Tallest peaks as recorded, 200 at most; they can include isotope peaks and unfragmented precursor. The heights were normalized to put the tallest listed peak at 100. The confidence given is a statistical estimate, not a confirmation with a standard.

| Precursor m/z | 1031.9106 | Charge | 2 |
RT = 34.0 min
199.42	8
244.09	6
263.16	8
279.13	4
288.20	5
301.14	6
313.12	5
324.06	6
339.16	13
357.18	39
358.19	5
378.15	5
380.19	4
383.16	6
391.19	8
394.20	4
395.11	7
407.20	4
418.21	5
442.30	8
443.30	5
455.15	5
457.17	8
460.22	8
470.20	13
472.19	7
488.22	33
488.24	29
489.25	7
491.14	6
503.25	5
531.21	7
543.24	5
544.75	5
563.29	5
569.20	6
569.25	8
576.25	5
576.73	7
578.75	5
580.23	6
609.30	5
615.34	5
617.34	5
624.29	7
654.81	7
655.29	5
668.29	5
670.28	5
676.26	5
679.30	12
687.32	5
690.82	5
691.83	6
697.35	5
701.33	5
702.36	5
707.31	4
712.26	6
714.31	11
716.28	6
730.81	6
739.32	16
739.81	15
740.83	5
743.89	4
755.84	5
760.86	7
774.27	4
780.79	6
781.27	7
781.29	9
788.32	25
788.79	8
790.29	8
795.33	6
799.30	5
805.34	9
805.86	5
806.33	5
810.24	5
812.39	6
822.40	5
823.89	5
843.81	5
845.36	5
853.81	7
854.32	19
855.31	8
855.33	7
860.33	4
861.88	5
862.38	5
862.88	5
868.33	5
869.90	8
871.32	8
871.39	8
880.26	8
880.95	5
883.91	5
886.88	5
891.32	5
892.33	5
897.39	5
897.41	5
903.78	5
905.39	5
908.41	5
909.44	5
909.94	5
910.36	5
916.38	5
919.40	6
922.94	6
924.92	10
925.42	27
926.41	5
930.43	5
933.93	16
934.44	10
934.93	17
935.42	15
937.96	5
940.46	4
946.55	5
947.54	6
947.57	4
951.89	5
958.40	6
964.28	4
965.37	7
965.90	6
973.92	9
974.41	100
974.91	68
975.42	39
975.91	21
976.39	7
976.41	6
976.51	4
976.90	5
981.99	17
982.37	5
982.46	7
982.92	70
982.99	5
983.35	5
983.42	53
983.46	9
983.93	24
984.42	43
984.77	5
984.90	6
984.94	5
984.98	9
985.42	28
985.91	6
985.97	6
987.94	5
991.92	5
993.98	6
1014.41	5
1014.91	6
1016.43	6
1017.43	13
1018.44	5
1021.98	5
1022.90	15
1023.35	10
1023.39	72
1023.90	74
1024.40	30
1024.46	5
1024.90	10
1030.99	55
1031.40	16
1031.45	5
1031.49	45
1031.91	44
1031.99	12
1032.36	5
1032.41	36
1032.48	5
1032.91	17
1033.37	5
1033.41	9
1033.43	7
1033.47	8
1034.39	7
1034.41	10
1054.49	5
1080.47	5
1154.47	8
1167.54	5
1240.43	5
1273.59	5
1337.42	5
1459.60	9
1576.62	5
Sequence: QDIMPEVDKQS[+79.9663]GS[+79.9663]PESR
Confidence: 98%
Calculated monoisotopic mass: 2061.8116 Da
Precursor error: -2.4 ppm
Explained intensity: 34%
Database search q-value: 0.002
Protein: Nuclear receptor coactivator 7 (NCOA7, Q8NI08)
Precursor neutral mass: 2061.807 Da
Order not fixed by the main ion series: Q1-D2, P5-E6, V7-S11, G12-S13, E15-R17
Identified fragments: y(3) at 391.19, y(4) at 488.24, y(6) at 712.26, y(13)^2 at 788.32, y(14)^2 at 853.81, y(15)^2 at 910.36, b(2) at 244.09, b(3) at 357.18, b(4) at 488.22, b(6) at 714.31, y(7)-H3PO4 at 781.29, y(10)-H3PO4^2 at 576.73, b(3)-H2O at 339.16, b(4)-H2O at 470.20, b(10)-NH3 at 1167.54, b(13)-H3PO4^2 at 739.32, a(4) at 460.22, p-H3PO4^2 at 982.92, p-H2O^2 at 1022.90, p-NH3^2 at 1023.39, p^2 at 1031.91, internal PEVDKQ at 697.35, y(4) 13C at 489.25, b(13)-H3PO4^2 13C at 739.81, p-H3PO4^2 13C at 983.42, p-H3PO4^2 13C2 at 983.93, p-NH3^2 13C at 1023.90, p-NH3^2 13C2 at 1024.40, p-NH3^2 13C3 at 1024.90, p^2 13C at 1032.41, p^2 13C2 at 1032.91, p^2 13C3 at 1033.41

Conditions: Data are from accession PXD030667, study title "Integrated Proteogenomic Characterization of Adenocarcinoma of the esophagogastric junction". The biological material was derived from Homo sapiens. Digested with trypsin. What were the spectra measured on? autoflex.